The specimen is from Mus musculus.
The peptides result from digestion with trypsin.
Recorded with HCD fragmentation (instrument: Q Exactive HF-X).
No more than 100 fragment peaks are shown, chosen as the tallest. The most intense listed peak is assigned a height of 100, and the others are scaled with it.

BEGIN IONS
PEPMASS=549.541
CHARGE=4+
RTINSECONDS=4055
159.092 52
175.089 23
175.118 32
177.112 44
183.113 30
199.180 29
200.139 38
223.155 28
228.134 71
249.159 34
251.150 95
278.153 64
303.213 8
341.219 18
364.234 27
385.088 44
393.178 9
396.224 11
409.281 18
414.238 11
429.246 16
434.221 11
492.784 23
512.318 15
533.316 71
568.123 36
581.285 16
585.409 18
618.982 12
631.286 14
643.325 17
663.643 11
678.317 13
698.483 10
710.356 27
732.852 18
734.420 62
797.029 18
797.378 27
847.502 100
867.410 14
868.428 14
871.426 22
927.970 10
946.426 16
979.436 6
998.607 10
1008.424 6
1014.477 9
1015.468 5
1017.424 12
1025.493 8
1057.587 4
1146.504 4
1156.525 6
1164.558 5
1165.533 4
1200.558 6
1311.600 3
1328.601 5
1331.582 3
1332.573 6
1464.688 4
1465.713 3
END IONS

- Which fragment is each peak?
  278.153  y2+
393.178  y3+
643.325  y5+
867.410  y7+
1014.477  y8+
1200.558  y9+
1328.601  y10+
871.426  y14++
581.285  y14+++
927.970  y15++
618.982  y15+++
228.134  b2+
341.219  b3+
1311.600  y10-NH3+
200.139  a2+
159.092  imm(W)

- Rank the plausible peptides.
  LNLIGDKLQWFHSHLDMK
Certainty: high